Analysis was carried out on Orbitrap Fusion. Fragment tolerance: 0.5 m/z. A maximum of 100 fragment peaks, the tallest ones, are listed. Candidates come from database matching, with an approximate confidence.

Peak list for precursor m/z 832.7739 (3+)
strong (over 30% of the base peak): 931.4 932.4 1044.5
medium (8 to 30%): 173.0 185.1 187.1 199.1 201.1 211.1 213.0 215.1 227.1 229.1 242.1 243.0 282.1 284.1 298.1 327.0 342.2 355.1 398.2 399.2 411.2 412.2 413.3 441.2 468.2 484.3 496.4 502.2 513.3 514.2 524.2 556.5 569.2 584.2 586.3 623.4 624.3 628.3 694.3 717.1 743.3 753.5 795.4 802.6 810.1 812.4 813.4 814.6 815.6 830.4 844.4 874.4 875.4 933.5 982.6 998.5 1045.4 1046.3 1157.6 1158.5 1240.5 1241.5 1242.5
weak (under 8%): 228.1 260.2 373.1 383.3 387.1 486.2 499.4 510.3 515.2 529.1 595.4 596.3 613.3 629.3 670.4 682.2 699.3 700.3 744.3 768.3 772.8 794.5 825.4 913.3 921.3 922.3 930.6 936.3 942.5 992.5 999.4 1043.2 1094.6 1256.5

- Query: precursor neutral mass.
  Subtract 1.00728 from the m/z and multiply the result by 3: 2495.300 Da.

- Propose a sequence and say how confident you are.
  TLSNMGILPALEVILGMDDTQVR[+10.0083]
Match probability: 0.99
Alternative assignments: none found

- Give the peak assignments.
  185.1 y1, 187.1 a2, 215.1 b2, 284.1 y2, 398.2 b4-H2O, 399.2 b4-NH3, 513.3 y4, 514.2 y4 M+1, 529.1 b5-H2O, 556.5 b11(2+), 628.3 y5, 629.3 y5 M+1, 670.4 b13(2+), 699.3 b7-H2O, 743.3 y6, 744.3 y6 M+1, 812.4 b8-H2O or b16(2+), 813.4 b8-NH3, 814.6 b8-NH3 M+1, 830.4 b8, 874.4 y7, 875.4 y7 M+1, 913.3 y8-H2O, 931.4 y8, 932.4 y8 M+1, 992.5 b19(2+), 998.5 b10, 999.4 b10 M+1, 1043.2 b20(2+), 1044.5 y9, 1045.4 y9 M+1, 1094.6 b11-NH3, 1157.6 y10, 1158.5 y10 M+1, 1256.5 y11